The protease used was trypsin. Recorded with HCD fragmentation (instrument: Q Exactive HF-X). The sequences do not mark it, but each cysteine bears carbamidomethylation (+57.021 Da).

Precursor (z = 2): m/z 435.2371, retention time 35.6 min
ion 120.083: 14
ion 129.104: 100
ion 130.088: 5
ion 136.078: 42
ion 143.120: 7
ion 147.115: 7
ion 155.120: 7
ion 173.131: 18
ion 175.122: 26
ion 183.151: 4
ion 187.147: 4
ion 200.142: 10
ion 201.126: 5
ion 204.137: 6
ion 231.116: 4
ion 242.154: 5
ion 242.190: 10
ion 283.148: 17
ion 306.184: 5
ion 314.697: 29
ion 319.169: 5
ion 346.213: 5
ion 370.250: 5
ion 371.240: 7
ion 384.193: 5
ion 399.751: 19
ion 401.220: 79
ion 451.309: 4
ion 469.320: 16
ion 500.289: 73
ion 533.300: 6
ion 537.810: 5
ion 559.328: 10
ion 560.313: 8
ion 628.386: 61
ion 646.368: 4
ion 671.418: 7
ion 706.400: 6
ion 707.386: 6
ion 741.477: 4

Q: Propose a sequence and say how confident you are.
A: YFNVAGAK [98%]

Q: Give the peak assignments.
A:
F immonium 120.083
y1-NH3 130.088
Y immonium 136.078
y1 147.115
y2-NH3 201.126
a2 283.148
y4 346.213
y6 559.328
y7 706.400

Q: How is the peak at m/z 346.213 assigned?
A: That peak, m/z 346.213, is y4: the last 4 residues (AGAK), charge 1+.